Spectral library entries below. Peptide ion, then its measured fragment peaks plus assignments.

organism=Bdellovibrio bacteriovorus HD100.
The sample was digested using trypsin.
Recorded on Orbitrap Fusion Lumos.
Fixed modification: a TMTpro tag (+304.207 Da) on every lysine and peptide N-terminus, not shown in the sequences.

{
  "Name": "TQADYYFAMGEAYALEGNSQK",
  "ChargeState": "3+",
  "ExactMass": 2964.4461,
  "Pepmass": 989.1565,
  "MZ": [120.080, 136.075, 186.357, 226.813, 226.829, 235.107, 257.228, 318.110, 410.728, 442.226, 451.319, 477.104, 523.758, 534.316, 579.377, 597.291, 605.359, 632.811, 666.409, 698.331, 720.381, 726.843, 745.251, 745.418, 780.455, 820.448, 837.469, 883.447, 909.937, 966.517, 967.533, 1046.510, 1079.597, 1150.637, 1193.569, 1264.612, 1560.679, 2030.646, 2049.786, 2060.059, 2176.738, 2255.147, 2336.181, 2392.740, 2979.432, 2981.386, 2982.063],
  "y": [22, 47, 10, 86, 72, 10, 8, 12, 10, 33, 45, 10, 67, 16, 23, 92, 9, 69, 32, 20, 39, 15, 10, 15, 21, 14, 72, 100, 10, 34, 12, 77, 19, 26, 42, 53, 10, 10, 11, 10, 13, 10, 16, 10, 13, 25, 16],
  "annotation": ["Imm-F", "Imm-Y", "", "", "", "int(AY)", "", "int(MGE)", "y5-NH3++", "", "y1", "", "", "b2", "y2", "", "b3", "", "y3", "", "b4", "", "", "", "y4", "y5-NH3", "y5", "b5", "", "y6", "", "b6", "y7", "y8", "b7", "b8", "", "", "", "", "", "", "", "", "", "", ""]
}
Assignment confidence: confident

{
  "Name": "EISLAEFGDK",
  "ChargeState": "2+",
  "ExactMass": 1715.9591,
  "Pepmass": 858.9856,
  "MZ": [226.812, 226.828, 230.169, 232.176, 238.405, 240.097, 243.364, 244.092, 303.175, 305.213, 306.144, 346.087, 388.286, 388.723, 406.259, 418.295, 434.256, 451.319, 522.355, 547.338, 549.336, 566.344, 576.254, 593.275, 616.360, 623.364, 634.371, 663.357, 670.370, 678.379, 692.367, 727.886, 729.445, 736.402, 745.336, 747.455, 770.431, 776.444, 778.391, 791.466, 791.917, 802.367, 818.490, 855.951, 862.494, 899.473, 904.501, 919.975, 947.532, 968.086, 968.602, 970.511, 1033.095, 1083.595, 1094.598, 1116.570, 1170.627, 1266.650, 1283.720, 1412.758, 1544.806, 1555.831, 1556.826, 1560.839],
  "y": [72, 91, 28, 21, 9, 11, 10, 14, 10, 38, 10, 8, 36, 10, 16, 22, 58, 100, 25, 28, 20, 8, 11, 9, 10, 29, 36, 35, 9, 99, 17, 16, 12, 14, 16, 41, 45, 26, 15, 37, 29, 13, 33, 18, 28, 33, 19, 20, 38, 10, 12, 29, 10, 13, 14, 13, 28, 29, 12, 14, 9, 56, 65, 47],
  "annotation": ["", "", "", "", "", "", "", "", "", "cleaved tag", "", "", "", "", "a1", "", "b1", "y1", "", "b2", "", "y2", "", "", "b3-H2O", "y3", "b3", "", "", "", "", "", "b4-H2O", "", "", "b4", "y4", "", "", "", "", "", "b5", "", "", "y5", "", "", "b6", "", "", "y6", "", "y7", "b7", "", "y8", "b9", "y9", "", "", "", "", ""]
}
Assignment confidence: confident

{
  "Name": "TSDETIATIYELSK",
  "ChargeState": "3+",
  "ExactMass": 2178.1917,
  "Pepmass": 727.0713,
  "MZ": [226.819, 230.170, 252.109, 268.166, 293.113, 305.214, 342.705, 361.196, 388.288, 393.229, 407.224, 410.704, 419.709, 442.275, 447.221, 451.320, 467.246, 476.250, 508.341, 511.769, 527.614, 538.352, 553.287, 562.292, 562.349, 569.807, 580.361, 605.358, 606.318, 622.317, 623.370, 648.304, 651.438, 679.430, 684.394, 686.382, 715.370, 721.386, 730.895, 737.363, 754.408, 772.395, 780.481, 787.418, 813.444, 820.398, 821.926, 822.916, 836.416, 838.410, 855.455, 879.459, 893.440, 901.475, 926.526, 942.991, 943.514, 951.489, 1003.159, 1022.529, 1105.568, 1123.580, 1138.608, 1322.729],
  "y": [100, 9, 8, 7, 11, 21, 14, 11, 20, 8, 70, 15, 13, 34, 10, 86, 37, 14, 55, 14, 8, 50, 22, 17, 12, 16, 54, 16, 8, 36, 57, 9, 28, 27, 10, 16, 14, 16, 12, 17, 12, 12, 15, 39, 19, 31, 10, 13, 21, 61, 8, 14, 12, 8, 20, 13, 13, 13, 8, 11, 30, 8, 10, 9],
  "annotation": ["", "", "", "", "", "cleaved tag", "", "", "", "", "", "", "", "", "", "y1", "", "", "", "", "", "y2", "", "", "", "", "", "", "", "", "", "", "y3", "", "", "", "", "", "", "b4", "", "", "y4", "", "", "b5-H2O", "", "", "", "b5", "", "", "", "", "", "", "", "b6", "", "b7", "b8-H2O", "b8", "", ""]
}
Assignment confidence: confident

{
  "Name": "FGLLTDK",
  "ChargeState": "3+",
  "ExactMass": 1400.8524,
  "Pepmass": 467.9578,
  "MZ": [189.087, 215.139, 217.082, 226.813, 226.829, 230.170, 232.176, 233.180, 283.676, 305.214, 314.039, 331.079, 334.201, 376.112, 381.738, 388.289, 395.761, 424.288, 450.317, 451.319, 452.283, 461.305, 461.956, 481.308, 508.302, 509.304, 548.336, 565.343, 566.346, 593.390, 594.393, 621.386, 622.388, 649.383, 666.391, 667.394, 677.378, 707.476, 735.472, 735.550, 745.576, 762.468, 780.479, 1156.055],
  "y": [5, 2, 4, 5, 7, 4, 2, 3, 2, 11, 1, 1, 1, 1, 2, 5, 1, 4, 2, 50, 17, 2, 2, 2, 4, 95, 2, 3, 53, 1, 42, 4, 100, 3, 1, 38, 7, 4, 15, 1, 1, 3, 2, 1],
  "annotation": ["int(TD-CO)", "int(LT)", "int(TD)", "", "", "", "", "", "y2++", "cleaved tag", "", "", "y3++", "", "y4-H2O++", "", "", "a1", "", "y1", "b1", "", "prec-H2O+++", "a2", "", "b2", "y2-H2O", "", "y2", "", "a3", "", "b3", "y3-H2O", "", "y3", "", "a4", "b4", "", "", "y4-H2O", "y4", ""]
}
Assignment confidence: probable

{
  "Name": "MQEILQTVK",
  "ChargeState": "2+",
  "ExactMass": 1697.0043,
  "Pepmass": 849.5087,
  "MZ": [226.811, 226.828, 227.032, 230.170, 232.177, 305.214, 371.193, 388.285, 407.255, 408.259, 435.251, 436.255, 450.316, 451.319, 477.045, 477.088, 536.317, 537.110, 549.383, 550.387, 563.309, 564.315, 650.434, 651.434, 665.362, 692.355, 693.355, 745.429, 761.476, 762.464, 778.441, 779.492, 805.440, 806.438, 840.003, 840.501, 891.575, 892.574, 918.525, 919.524, 936.550, 1005.661, 1046.582, 1047.578, 1104.608, 1130.619, 1134.705, 1148.622, 1156.314, 1169.562, 1228.680, 1229.687, 1244.745, 1247.695, 1262.764, 1304.686, 1393.805, 1465.837, 1468.840, 1524.884, 1535.870, 1536.874, 1541.903, 1542.893],
  "y": [31, 72, 5, 37, 6, 22, 6, 6, 5, 13, 20, 60, 15, 94, 6, 5, 6, 6, 8, 36, 6, 32, 14, 56, 13, 15, 100, 7, 11, 11, 10, 50, 21, 93, 7, 20, 9, 52, 18, 67, 13, 15, 12, 51, 6, 20, 9, 31, 7, 5, 7, 26, 7, 14, 20, 6, 10, 8, 15, 14, 21, 73, 35, 89],
  "annotation": ["", "", "", "", "", "cleaved tag", "int(QEI)", "", "", "a1", "", "b1", "", "y1", "", "", "a2", "", "", "y2", "", "b2", "", "y3", "a3", "", "b3", "", "y4-H2O", "y4-NH3", "a4", "y4", "", "b4", "", "prec-H2O++", "", "y5", "", "b5", "", "y6", "", "b6", "", "b7-H2O", "y7", "b7", "", "", "", "b8-H2O", "y8-H2O", "b8", "y8", "", "", "", "", "", "", "", "", ""]
}
Assignment confidence: confident